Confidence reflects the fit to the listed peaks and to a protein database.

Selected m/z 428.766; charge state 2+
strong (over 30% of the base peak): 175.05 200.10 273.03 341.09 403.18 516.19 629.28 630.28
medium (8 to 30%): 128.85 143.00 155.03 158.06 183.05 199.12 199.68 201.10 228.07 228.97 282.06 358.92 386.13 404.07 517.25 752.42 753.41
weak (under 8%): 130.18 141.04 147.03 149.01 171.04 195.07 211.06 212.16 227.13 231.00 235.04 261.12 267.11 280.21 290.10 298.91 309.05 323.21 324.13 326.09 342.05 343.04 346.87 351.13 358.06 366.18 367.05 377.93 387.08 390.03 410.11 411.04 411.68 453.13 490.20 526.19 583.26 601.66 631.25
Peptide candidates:
* NLLILDR - medium, 80%
* something else - very low, 20%
Measured neutral mass: 855.517 Da
Assigned peaks:
- y5, 629.28
- a2, 200.10
- y4, 516.19
- y1, 175.05
- y5 M+1, 630.28
- y3, 403.18
- b3, 341.09
- y2-NH3, 273.03
- y4 M+1, 517.25
- b2, 228.07
- y3-NH3, 386.13
- y1-NH3, 158.06
- y3 M+1, 404.07
- y3-NH3 M+1, 387.08
- b3-NH3, 324.13
- b2-NH3, 211.06
- y2, 290.10
- b3-H2O, 323.21

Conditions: The biological source of the sample is Trichodesmium erythraeum IMS101. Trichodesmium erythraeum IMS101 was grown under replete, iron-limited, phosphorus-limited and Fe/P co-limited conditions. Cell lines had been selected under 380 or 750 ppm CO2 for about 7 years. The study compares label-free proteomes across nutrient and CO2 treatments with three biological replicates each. Digestion was done with trypsin. Which instrument? Orbitrap Fusion. Fragment masses are of low resolution, good to about 0.5 m/z.